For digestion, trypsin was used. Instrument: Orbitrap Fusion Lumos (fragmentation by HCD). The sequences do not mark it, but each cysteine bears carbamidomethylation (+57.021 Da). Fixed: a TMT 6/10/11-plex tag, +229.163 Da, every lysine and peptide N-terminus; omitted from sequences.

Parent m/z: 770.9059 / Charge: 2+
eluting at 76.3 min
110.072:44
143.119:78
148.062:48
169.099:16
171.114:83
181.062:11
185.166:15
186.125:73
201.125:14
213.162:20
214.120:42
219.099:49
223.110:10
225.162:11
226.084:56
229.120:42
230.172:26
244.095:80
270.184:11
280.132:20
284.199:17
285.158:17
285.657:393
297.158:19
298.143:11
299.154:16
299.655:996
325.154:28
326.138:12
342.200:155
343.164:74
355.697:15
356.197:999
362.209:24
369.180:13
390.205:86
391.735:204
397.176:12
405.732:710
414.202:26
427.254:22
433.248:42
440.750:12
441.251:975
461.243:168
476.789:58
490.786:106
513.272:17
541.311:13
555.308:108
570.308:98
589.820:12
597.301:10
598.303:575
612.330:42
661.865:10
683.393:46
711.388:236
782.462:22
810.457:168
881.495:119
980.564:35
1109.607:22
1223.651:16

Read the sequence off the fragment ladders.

In neutral form, the 2+ precursor at m/z 770.9059 has a mass of 1539.797 Da.

b ladder, read from the N-terminal end, beginning with a proton (1.007):
b1 390.205: +389.198 = C(+57.02) with the terminal +229.16
b2 461.243: +71.038 = A
b3 598.303: +137.060 = H
b4 711.388: +113.085 = L/I
b5 810.457: +99.069 = V
b6 881.495: +71.038 = A
b7 980.564: +99.069 = V
b8 1109.607: +129.043 = E
b9 1223.651: +114.044 = N
From the end of the b ladder to the whole peptide (MH+, less water): 299.14 = a gap of unknown composition

Putting the steps together: CAHLVAVEN[299.14 Da]. This is not a full sequence. Leu and Ile weigh the same, so both are written L.

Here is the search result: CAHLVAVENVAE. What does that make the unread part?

VAE accounts for the 299.14 gap (calc. 299.148).
Total: 1539.792 Da calculated, 1539.797 Da from the precursor.

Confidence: confident
Peaks accounted for: 441.251 b6++, 598.303 b3, 711.388 b4, 810.457 b5, 461.243 b2, 881.495 b6, 555.308 b8++, 490.786 b7++, 570.308 a3, 390.205 b1, 343.164 int VEN, 219.099 y2, 148.062 y1, 683.393 a4, 110.072 immonium H, 612.330 b9++, 433.248 a2, 980.564 b7, 325.154 int VEN-H2O, 230.172 tag ion, 414.202 y4-H2O, 362.209 a1, 782.462 a5, 1109.607 b8, 285.158 int NVA, 284.199 int LVA, 1223.651 b9, 270.184 int VAV, 661.865 b10++